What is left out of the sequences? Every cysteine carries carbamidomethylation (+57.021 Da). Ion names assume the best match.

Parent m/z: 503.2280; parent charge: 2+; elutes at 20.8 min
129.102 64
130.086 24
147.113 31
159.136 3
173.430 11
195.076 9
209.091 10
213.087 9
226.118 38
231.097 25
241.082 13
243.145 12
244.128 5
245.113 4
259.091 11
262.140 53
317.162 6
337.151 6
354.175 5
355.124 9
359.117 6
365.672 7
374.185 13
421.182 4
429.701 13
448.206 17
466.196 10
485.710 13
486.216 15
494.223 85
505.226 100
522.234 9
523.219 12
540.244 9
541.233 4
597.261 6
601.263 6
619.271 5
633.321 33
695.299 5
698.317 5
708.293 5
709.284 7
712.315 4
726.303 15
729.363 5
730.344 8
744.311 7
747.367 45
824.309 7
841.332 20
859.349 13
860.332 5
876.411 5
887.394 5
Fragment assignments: y1-H2O 129.102, y1-NH3 130.086, y1 147.113, a2 231.097, b2-H2O 241.082, internal NK 243.145, y2-H2O 244.128, y2-NH3 245.113, b2 259.091, y2 262.140, y6++ 317.162, b3-H2O 355.124, internal GGED 359.117, y7-NH3++ 365.672, y7++ 374.185, y8-H2O++ 429.701, y4 448.206, prec-H2O++ 494.223, y5 505.226, b5-H2O 540.244, b5-NH3 541.233, b6-H2O 597.261, y6 633.321, b7-H2O 726.303, y7-H2O 729.363, y7-NH3 730.344, b7 744.311, y7 747.367, b8-H2O 841.332, b8 859.349, y8 876.411
Hits: {"EENKGGEDK": "very high, 99%"}
PTMs: none; Formula: C39H64N12O19; Precursor mass error: +0.4 ppm; Matched intensity: 76%; Backbone bonds with an ion: 7 of 8; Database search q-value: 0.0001; Protein match: 14-3-3 protein epsilon (YWHAE, P62258); Protein's organism: Homo sapiens; Residues whose order the peaks leave open: G6-E7

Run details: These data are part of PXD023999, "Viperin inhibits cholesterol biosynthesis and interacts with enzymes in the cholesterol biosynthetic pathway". The sample material stems from Homo sapiens. The sample: strain: HEK293T; material: cells; genotype: 3x-FLAG empty vector; treatment: anti-FLAG pull-down; extract: anti-FLAG immunoprecipitation. Protease: trypsin. Acquired on Orbitrap Fusion with HCD.